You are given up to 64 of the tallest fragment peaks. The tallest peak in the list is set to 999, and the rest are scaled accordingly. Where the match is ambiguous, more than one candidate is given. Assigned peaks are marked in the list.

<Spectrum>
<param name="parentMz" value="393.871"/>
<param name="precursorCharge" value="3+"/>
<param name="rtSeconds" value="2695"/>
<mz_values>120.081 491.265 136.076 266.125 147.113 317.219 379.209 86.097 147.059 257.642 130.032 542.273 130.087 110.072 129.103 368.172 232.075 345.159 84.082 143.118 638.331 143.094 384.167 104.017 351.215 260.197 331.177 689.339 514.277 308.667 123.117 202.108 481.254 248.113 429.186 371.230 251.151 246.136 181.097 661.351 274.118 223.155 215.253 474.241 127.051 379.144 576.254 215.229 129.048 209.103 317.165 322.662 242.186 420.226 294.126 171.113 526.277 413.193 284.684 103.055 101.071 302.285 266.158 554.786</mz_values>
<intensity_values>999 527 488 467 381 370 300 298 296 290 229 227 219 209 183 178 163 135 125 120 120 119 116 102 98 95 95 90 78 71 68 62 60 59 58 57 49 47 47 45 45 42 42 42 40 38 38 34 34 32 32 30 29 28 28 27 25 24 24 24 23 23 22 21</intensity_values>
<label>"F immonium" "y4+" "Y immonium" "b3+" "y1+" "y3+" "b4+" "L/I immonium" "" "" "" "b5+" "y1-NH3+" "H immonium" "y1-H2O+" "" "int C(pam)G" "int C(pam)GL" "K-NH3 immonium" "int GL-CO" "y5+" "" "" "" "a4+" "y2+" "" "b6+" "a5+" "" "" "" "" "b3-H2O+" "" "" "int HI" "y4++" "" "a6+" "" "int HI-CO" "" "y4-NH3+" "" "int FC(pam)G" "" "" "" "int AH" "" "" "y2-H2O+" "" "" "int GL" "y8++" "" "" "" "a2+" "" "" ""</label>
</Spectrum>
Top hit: GAHIYFC(pam)GLK
Certainty: 90%
PTMs: propionamide on C7; Chemical formula: C55H82N14O13S; Calculated monoisotopic mass: 1178.5906 Da; Matched intensity: 72%; Bond coverage: 8 of 9; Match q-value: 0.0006; Neutral mass: 1178.591 Da; Order taken from the database: G1-A2

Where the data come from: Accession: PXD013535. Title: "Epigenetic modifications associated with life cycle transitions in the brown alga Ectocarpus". Biological source: Ectocarpus siliculosus. Experimental condition: strain: Ec32; material: histones from isolated nuclei; extract: acid-extracted histones, SDS-PAGE gel band, protease digest. Digestion enzyme: trypsin. Mass spectrometer: Q Exactive HF-X. Fragmentation method: HCD.